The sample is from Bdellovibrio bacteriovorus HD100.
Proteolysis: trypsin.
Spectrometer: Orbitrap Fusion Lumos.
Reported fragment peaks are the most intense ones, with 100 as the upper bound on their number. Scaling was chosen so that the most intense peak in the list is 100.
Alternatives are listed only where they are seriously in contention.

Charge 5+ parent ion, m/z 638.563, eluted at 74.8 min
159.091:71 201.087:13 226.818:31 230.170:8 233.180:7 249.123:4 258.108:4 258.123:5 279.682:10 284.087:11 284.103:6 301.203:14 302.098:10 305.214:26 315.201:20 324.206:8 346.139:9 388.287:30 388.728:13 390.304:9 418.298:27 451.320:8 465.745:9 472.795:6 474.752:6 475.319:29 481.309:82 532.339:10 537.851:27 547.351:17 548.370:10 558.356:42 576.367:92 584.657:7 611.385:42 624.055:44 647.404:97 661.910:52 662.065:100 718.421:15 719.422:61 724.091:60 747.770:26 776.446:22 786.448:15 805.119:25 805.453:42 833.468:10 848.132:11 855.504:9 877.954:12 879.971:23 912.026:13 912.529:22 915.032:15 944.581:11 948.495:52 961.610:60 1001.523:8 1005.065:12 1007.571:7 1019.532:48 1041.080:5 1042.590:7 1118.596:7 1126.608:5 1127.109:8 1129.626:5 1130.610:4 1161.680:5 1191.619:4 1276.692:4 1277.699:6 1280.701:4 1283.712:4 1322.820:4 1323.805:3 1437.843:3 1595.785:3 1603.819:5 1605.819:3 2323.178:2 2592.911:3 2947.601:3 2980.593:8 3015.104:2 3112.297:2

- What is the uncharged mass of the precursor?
  Evaluating 5 × (m/z − 1.00728) gives 3187.779 Da.

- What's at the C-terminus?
  Arginine, symbol R.

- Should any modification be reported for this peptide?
  Yes. Modification(s): a TMTpro tag on the N-terminus, a TMTpro tag on K11 and a TMTpro tag on K20.

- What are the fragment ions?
  961.610 -> y6, 481.309 -> y6(2+), 537.851 -> y7(2+), 611.385 -> y8(2+), 1322.820 -> y9, 661.910 -> y9(2+), 1437.843 -> y10, 719.422 -> y10(2+), 624.055 -> y11(3+), 662.065 -> y12(3+), 724.091 -> y13(3+), 747.770 -> y14(3+), 805.119 -> y16(3+), 848.132 -> y17(3+), 418.298 -> b1, 475.319 -> b2, 576.367 -> b3, 647.404 -> b4, 776.446 -> b5, 833.468 -> b6, 948.495 -> b7, 1019.532 -> b8, 944.581 -> y6-NH3, 472.795 -> y6-NH3(2+), 558.356 -> b3-H2O, 1001.523 -> b8-H2O, 390.304 -> a1, 548.370 -> a3, 201.087 -> internal-AE, 249.123 -> internal-TF, 258.108 -> internal-AEG, 258.123 -> internal-AW, 284.087 -> internal-EGD-H2O, 302.098 -> internal-EGD, 547.351 -> internal-NK(+304.21), 159.091 -> immonium W, 305.214 -> intact tag, 805.453 -> y16(3+) isotope

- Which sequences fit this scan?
  * (+304.21)-LGTAEGDAWNK(+304.21)DTFIPTVGK(+304.21)R | almost certain, 99%

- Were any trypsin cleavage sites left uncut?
  Cleavage did not occur after K11 and K20; the total is 2.

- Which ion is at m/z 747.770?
  m/z 747.770 = y14(3+); the last 14 residues (AWNKDTFIPTVGKR), charge 3+.